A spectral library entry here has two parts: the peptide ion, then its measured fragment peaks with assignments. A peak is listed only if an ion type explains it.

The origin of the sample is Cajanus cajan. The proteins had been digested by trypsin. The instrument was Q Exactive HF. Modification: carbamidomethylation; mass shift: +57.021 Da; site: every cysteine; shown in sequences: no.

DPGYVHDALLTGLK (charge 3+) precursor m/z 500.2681
130.086[59.2] (y1-NH3)
136.076[53.5] (immonium Y)
147.113[72.7] (y1)
185.092[85.9] (a2)
195.077[21.8] (b2-H2O)
201.123[57.6] (y4-NH3++)
213.087[24.0] (b2)
254.150[16.4] (int(LTG-H2O))
260.196[16.5] (y2)
272.160[17.5] (int(LTG))
300.155[22.9] (int(DAL))
314.206[30.1] (y6-NH3++)
317.218[56.1] (y3)
318.146[32.1] (int(PGY))
324.129[17.8] (int(HDA))
335.153[61.3] (b6++)
418.266[87.9] (y4)
484.283[88.2] (y9++)
531.349[47.1] (y5)
533.815[19.1] (y10++)
643.860[31.3] (y12++)
644.433[32.5] (y6)
715.472[54.5] (y7)
830.498[100.0] (y8)
967.560[51.9] (y9)
Certainty: 0.99

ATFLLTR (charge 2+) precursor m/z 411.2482
145.097[24.4] (a2)
155.082[7.1] (b2-H2O)
158.092[15.6] (y1-NH3)
173.092[13.9] (b2)
175.119[78.6] (y1)
259.140[19.8] (y2-NH3)
276.167[16.2] (y2)
302.150[15.9] (b3-H2O)
372.225[9.4] (y3-NH3)
389.253[77.5] (y3)
502.335[100.0] (y4)
649.404[100.0] (y5)
750.454[7.5] (y6)
Certainty: 0.99

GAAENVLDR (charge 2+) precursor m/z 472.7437
143.082[1.8] (int(AA))
158.093[8.6] (y1-NH3)
173.092[18.8] (int(AE-CO))
175.119[66.9] (y1)
186.124[7.7] (int(NV-CO))
200.103[20.7] (b3)
201.087[23.0] (int(AE))
201.123[1.8] (int(LD-CO))
214.119[7.1] (int(NV))
226.082[5.5] (int(EN-H2O))
229.118[1.7] (int(LD))
244.094[6.1] (int(EN))
273.119[9.0] (y2-NH3)
290.146[22.0] (y2)
297.120[3.5] (int(AEN-H2O))
315.130[7.9] (int(AEN))
325.150[5.7] (int(ENV-H2O))
343.162[4.2] (int(ENV))
386.203[12.1] (y3-NH3)
403.230[53.4] (y3)
414.199[3.5] (int(AENV))
426.162[1.4] (b5-NH3)
502.299[33.7] (y4)
599.316[15.3] (y5-NH3)
616.341[100.0] (y5)
727.374[18.1] (y6-H2O)
728.362[8.4] (y6-NH3)
745.384[56.9] (y6)
798.410[1.5] (y7-H2O)
799.396[1.8] (y7-NH3)
816.421[49.9] (y7)
Certainty: 0.99

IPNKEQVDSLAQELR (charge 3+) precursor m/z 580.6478
158.092[7.4] (y1-NH3)
175.119[22.6] (y1)
212.103[13.0] (int(PN))
288.203[27.4] (y2)
340.198[8.5] (int(PNK))
417.245[13.1] (y3)
469.240[11.0] (int(PNKE))
545.304[38.0] (y4)
597.299[7.7] (int(PNKEQ))
599.312[6.8] (y5-NH3)
616.341[100.0] (y5)
696.366[7.5] (int(PNKEQV))
710.379[4.1] (b6)
729.426[18.8] (y6)
765.399[4.2] (y13++)
813.925[12.8] (y14++)
816.458[57.8] (y7)
931.484[51.1] (y8)
1030.555[21.3] (y9)
1141.586[4.2] (y10-NH3)
1158.612[23.7] (y10)
1287.654[24.6] (y11)
Certainty: 0.99

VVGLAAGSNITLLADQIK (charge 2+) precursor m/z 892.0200
143.118[21.0] (int(GL-CO))
147.113[12.3] (y1)
171.113[27.5] (int(GL))
171.149[61.0] (a2)
185.128[5.3] (int(LA))
199.144[55.4] (b2)
228.135[6.3] (int(NI))
242.150[36.5] (int(QI))
256.165[100.0] (b3)
260.197[12.6] (y2)
270.181[19.1] (int(VGL))
313.187[16.1] (int(GLAA))
315.130[6.9] (int(ADQ))
341.218[33.9] (int(VGLA))
341.254[27.0] (a4)
369.249[6.8] (b4)
370.245[11.8] (y3-H2O)
371.227[13.5] (y3-NH3)
388.255[12.9] (y3)
412.290[12.1] (a5)
428.214[6.8] (int(LADQ))
440.286[6.8] (b5)
503.281[32.0] (y4)
574.320[52.1] (y5)
687.404[46.3] (y6)
800.486[28.1] (y7)
901.534[64.7] (y8)
1014.619[21.3] (y9)
1128.663[27.2] (y10)
1215.695[24.2] (y11)
1272.714[73.4] (y12)
1343.755[59.7] (y13)
1414.788[47.6] (y14)
1584.890[16.4] (y16)
Certainty: 0.99